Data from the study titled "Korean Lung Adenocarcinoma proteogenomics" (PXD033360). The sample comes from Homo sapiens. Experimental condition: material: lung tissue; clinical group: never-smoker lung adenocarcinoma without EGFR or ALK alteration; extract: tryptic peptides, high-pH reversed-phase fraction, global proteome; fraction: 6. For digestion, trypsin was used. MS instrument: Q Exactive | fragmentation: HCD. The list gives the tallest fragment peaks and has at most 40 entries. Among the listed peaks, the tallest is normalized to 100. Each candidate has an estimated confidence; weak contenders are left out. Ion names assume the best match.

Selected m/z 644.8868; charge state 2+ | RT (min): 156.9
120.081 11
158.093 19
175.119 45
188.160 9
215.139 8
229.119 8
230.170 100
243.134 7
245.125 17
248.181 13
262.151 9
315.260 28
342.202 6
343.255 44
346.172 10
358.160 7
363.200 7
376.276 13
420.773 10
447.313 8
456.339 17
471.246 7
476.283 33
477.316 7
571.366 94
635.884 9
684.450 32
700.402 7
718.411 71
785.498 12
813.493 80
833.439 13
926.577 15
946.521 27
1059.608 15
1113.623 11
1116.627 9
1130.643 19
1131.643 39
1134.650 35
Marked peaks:
tag ion	230.170
b3	571.366
b5	813.493
y6	718.411
y1	175.119
b1	343.255
y4	476.283
b4	684.450
a1	315.260
y8	946.521
y1-NH3	158.093
y2-NH3	245.125
b2	456.339
b6	926.577
y7	833.439
a5	785.498
y3-NH3	346.172
y2	262.151
parent-H2O²⁺	635.884
LD internal	229.119
LT internal	215.139
LE internal	243.134
LDLE internal	471.246
y6-H2O	700.402
y3	363.200
DLE internal	358.160
LDL internal	342.202
Sequence: [TMT6plex]-LLDLELTSR
Conf.: confident, 99%
Modifications: a TMT 6/10/11-plex tag on the N-terminus
Theoretical neutral mass: 1287.7601 Da
Mass error: -0.8 ppm
Species: Homo sapiens
Neutral mass: 1287.759 Da
Residues whose order the peaks leave open: none